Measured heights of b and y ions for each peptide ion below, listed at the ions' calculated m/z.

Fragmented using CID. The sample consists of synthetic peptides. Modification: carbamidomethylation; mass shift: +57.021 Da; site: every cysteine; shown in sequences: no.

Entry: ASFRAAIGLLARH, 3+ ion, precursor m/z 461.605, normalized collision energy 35
156.077 20 y1
156.593 4 y2^2
159.076 1 b2
248.653 22 y4^2
302.664 7 b6^2
305.195 7 y5^2
306.145 3 b3
312.178 10 y2
333.706 20 y6^2
359.206 7 b7^2
383.215 78 y3
387.716 13 b8^2
390.248 18 y7^2
425.767 12 y8^2
444.259 31 b9^2
496.299 72 y4
500.801 7 b10^2
533.283 5 b5
536.319 4 b11^2
539.336 11 y10^2
604.320 22 b6
609.383 11 y5
612.870 21 y11^2
614.370 100 b12^2
656.386 8 y12^2
666.405 26 y6
717.404 21 b7
774.426 31 b8
779.489 3 y7
887.510 26 b9

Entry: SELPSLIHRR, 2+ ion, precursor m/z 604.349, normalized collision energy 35
175.119 2 y1
217.082 4 b2
330.166 2 b3
391.243 2 y6^2
439.770 15 y7^2
468.279 2 y3
496.312 100 y8^2
514.251 1 b5
517.293 1 b9^2
560.833 3 y9^2
581.363 7 y4
781.479 1 y6
877.478 2 b8
878.532 4 y7
991.616 1 y8
1033.579 8 b9

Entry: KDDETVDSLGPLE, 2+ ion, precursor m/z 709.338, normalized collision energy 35
261.145 3 y2
358.197 25 y3
359.156 4 b3
415.219 57 y4
488.199 9 b4
528.303 17 y5
579.270 8 b11^2
589.246 13 b5
615.335 25 y6
635.812 45 b12^2
688.315 74 b6
730.362 47 y7
803.342 31 b7
829.430 12 y8
890.374 16 b8
930.478 14 y9
1003.458 100 b9
1059.520 2 y10
1060.479 47 b10
1157.532 1 b11
1174.547 1 y11
1270.616 10 b12

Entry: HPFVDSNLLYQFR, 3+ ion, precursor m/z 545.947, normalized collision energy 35
307.158 11 y4^2
322.187 8 y2
363.700 15 y5^2
399.182 3 b7^2
420.242 3 y6^2
450.246 18 y3
455.725 54 b8^2
481.256 1 b4
512.267 90 b9^2
593.798 13 b10^2
596.283 2 b5
613.309 100 y4
657.828 4 b11^2
683.315 1 b6
726.393 38 y5
731.362 7 b12^2
797.358 26 b7
839.477 1 y6
910.442 40 b8
1023.526 8 b9

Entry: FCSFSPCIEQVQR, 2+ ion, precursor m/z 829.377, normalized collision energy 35
303.178 4 y2
308.106 8 b2
395.138 6 b3
402.246 4 y3
515.261 5 y8^2
530.305 10 y4
542.207 2 b4
558.777 2 y9^2
629.239 7 b5
659.347 20 y5
675.827 2 y11^2
755.842 3 y12^2
772.431 4 y6
886.322 1 b7
932.462 4 y7
999.406 6 b8
1029.515 100 y8
1116.547 37 y9
1128.449 4 b9
1256.507 3 b10
1263.615 8 y10
1350.647 22 y11
1355.576 4 b11
1483.634 4 b12

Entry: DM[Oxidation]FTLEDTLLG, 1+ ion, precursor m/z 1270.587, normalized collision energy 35
753.312 4 b6
868.339 4 b7
969.387 9 b8
1082.471 60 b9
1195.555 100 b10

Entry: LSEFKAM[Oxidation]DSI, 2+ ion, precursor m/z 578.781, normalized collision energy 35
201.123 22 b2
219.134 8 y2
330.166 10 b3
334.161 8 y3
340.668 2 y6^2
412.205 2 b7^2
414.202 2 y7^2
469.718 29 b8^2
477.234 22 b4
478.723 15 y8^2
481.196 19 y4
513.234 100 b9^2
522.239 32 y9^2
552.233 10 y5
605.329 12 b5
676.366 7 b6
680.328 32 y6
823.402 27 b7
827.397 44 y7
938.429 25 b8
956.439 58 y8
1025.461 20 b9
1043.471 15 y9